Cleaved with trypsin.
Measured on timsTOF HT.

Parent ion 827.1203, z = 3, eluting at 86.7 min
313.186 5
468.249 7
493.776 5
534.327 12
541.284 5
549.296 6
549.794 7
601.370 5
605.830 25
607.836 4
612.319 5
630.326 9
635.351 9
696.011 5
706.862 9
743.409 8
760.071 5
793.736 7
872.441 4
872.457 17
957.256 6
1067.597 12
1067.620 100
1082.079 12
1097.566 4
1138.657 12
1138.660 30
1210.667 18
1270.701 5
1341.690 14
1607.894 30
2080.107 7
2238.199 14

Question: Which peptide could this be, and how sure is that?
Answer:
  LQASMVLEPQLMAPIQQGQVIGK (0.99)

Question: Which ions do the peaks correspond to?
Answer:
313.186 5 b3
468.249 7 unknown
493.776 5 unknown
534.327 12 unknown
541.284 5 internal PQLMA
549.296 6 unknown
549.794 7 unknown
601.370 5 y6
605.830 25 unknown
607.836 4 unknown
612.319 5 b6-18
630.326 9 b6
635.351 9 y12(2+)
696.011 5 unknown
706.862 9 unknown
743.409 8 b7
760.071 5 unknown
793.736 7 unknown
872.441 4 unknown
872.457 17 b8
957.256 6 unknown
1067.597 12 unknown
1067.620 100 y10
1082.079 12 unknown
1097.566 4 b10
1138.657 12 y11
1138.660 30 unknown
1210.667 18 unknown
1270.701 5 unknown
1341.690 14 b12
1607.894 30 y15
2080.107 7 y19
2238.199 14 y21

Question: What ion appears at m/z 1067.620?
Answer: m/z 1067.620 is labelled y10, which refers to the last 10 residues (PIQQGQVIGK), charge 1+.

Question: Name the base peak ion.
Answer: The peak at m/z 1067.620 is y10: the last 10 residues (PIQQGQVIGK), charge 1+.

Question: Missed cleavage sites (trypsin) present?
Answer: None.

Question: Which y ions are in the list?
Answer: y6, y10, y11, y12, y15, y19 and y21.